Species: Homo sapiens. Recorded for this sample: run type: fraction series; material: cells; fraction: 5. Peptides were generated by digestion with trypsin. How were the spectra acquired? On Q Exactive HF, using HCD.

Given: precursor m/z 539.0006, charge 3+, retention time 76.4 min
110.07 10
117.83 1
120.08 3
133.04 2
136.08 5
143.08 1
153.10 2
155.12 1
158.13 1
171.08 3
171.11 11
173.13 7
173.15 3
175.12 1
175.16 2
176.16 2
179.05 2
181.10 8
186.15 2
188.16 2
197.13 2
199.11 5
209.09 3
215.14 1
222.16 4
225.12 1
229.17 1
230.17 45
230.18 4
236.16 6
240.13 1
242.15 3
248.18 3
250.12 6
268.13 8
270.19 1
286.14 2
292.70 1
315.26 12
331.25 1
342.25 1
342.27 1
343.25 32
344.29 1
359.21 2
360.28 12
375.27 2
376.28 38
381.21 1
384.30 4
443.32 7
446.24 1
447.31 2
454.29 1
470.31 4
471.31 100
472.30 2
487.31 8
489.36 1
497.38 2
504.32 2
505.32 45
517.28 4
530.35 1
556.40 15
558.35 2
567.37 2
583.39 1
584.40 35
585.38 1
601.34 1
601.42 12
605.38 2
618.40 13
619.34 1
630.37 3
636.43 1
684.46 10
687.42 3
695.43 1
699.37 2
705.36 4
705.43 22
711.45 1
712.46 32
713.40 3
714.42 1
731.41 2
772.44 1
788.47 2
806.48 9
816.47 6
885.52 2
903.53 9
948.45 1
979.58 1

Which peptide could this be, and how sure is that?
1) [+229.1629]-IQLQPTSIEK[+229.1629] (0.99)

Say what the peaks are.
376.28 is y1; 505.32 is y2; 618.40 is y3; 705.43 is y4; 806.48 is y5; 903.53 is y6; 343.25 is b1; 471.31 is b2; 584.40 is b3; 712.46 is b4; 487.31 is y2-H2O; 687.42 is y4-H2O; 788.47 is y5-H2O; 885.52 is y6-H2O; 454.29 is b2-NH3; 567.37 is b3-NH3; 695.43 is b4-NH3; 979.58 is b7-H2O; 315.26 is a1; 443.32 is a2; 556.40 is a3; 684.46 is a4; 171.11 is int. PT-CO; 181.10 is int. PT-H2O; 199.11 is int. PT; 242.15 is int. QL; 268.13 is int. PTS-H2O; 286.14 is int. PTS; 230.17 is tag ion

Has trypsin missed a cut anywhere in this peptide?
Missed sites: 0.

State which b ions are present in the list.
b1, b2, b3 and b4.

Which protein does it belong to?
Mannose-1-phosphate guanylyltransferase catalytic subunit beta (GMPPB, Q9Y5P6), residues 186 to 195.